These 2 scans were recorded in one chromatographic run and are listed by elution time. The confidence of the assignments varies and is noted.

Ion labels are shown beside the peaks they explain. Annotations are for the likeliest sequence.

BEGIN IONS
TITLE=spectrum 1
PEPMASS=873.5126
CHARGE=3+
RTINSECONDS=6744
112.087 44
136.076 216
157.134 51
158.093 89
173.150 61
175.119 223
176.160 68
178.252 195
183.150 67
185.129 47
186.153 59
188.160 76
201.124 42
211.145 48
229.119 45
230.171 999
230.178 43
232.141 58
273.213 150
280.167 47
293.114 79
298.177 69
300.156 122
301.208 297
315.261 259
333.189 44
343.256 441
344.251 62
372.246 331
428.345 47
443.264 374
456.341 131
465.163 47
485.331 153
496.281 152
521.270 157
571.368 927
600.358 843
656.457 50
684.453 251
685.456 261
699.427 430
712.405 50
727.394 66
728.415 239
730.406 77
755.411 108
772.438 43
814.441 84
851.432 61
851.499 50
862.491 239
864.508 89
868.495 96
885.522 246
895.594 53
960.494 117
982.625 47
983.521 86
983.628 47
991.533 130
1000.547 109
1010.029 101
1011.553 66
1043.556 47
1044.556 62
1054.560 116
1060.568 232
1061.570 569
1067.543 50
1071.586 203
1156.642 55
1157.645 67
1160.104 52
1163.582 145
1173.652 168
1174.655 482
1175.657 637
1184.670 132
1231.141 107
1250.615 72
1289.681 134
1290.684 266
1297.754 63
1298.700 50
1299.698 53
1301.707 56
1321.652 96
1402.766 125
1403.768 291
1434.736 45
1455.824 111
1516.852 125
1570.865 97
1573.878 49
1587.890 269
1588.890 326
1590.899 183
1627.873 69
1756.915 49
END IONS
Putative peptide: none found
A peptide near this m/z would explain some peaks: (+229.16)-LIDIPISLESTGTR [z=2] - y1 175.119, y3 333.189, b2 456.341, y5 521.270, b3 571.368, b4 684.453, y10 1060.568, y11 1173.652

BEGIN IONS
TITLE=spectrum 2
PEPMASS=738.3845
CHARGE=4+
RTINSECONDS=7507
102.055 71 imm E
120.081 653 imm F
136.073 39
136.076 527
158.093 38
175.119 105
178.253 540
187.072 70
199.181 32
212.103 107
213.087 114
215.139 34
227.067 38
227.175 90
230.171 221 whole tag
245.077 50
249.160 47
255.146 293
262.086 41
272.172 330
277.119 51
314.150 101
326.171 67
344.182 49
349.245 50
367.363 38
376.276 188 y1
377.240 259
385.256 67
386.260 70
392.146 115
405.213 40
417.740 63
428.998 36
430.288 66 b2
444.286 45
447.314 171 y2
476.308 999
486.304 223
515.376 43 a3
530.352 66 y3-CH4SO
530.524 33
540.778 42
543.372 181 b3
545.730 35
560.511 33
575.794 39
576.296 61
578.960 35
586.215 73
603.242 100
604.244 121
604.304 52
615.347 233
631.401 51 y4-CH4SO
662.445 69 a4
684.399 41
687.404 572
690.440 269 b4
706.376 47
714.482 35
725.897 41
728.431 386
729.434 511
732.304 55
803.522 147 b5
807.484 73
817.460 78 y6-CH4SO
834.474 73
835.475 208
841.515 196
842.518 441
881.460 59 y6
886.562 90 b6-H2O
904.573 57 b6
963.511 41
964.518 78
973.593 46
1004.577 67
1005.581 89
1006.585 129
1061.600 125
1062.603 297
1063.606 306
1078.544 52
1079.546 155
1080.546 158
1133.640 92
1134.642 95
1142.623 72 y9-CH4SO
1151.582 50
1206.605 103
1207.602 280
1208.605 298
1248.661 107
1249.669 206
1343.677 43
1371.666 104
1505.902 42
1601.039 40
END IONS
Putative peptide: (+229.16)-ISLFITC(+57.02)LGDTM(+15.99)FPDLGETM(+15.99)AK(+229.16) (highly likely)
Monoisotopic mass: 2949.4943 Da
Bond coverage: 8 of 21
Order not shown by the fragments: I1-S2, C7-L16, G17-M20

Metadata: Source organism: Desulfitobacterium hafniense DCB-2. Sample conditions: strain: DCB-2; material: cells; extract: OFF-Gel peptide fraction; fraction: 01. The digest was prepared with trypsin. Instrument and fragmentation method: Orbitrap Fusion Lumos, HCD.